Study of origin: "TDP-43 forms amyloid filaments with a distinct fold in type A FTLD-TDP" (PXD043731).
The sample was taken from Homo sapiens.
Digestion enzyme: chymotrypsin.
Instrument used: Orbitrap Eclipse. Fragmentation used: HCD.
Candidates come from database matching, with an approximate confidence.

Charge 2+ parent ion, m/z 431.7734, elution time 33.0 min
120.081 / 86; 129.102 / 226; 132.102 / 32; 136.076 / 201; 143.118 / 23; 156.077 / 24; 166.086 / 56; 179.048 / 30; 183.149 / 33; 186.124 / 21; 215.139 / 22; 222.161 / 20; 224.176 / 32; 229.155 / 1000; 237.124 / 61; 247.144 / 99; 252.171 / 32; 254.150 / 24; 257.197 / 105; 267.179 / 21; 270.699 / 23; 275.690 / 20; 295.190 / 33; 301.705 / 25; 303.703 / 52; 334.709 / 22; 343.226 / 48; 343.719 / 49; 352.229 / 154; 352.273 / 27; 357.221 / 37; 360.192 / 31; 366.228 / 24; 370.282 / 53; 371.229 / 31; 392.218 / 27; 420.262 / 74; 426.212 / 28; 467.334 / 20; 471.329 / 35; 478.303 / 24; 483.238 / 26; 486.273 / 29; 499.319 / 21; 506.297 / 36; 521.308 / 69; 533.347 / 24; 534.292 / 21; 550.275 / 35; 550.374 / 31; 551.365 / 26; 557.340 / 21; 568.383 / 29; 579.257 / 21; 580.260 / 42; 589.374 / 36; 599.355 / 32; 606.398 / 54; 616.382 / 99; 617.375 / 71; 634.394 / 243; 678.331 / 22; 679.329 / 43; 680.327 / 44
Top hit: KKITYPL (prob. 95%)
Mods: none; Error: -0.2 ppm; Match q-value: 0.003; Protein: MICOS complex subunit MIC27 (APOOL, Q6UXV4); Protein positions: 136-142; Protein's organism: Homo sapiens; Precursor neutral mass: 861.532 Da
Ions assigned: 132.102 y1, 136.076 Imm-Y, 215.139 internal IT, 229.155 y2, 257.197 b2, 352.273 b3-H2O, 357.221 b6-H2O^2+, 366.228 b6^2+, 370.282 b3, 392.218 y3, 471.329 b4, 506.297 internal KITY, 606.398 a5, 616.382 b5-H2O, 634.394 b5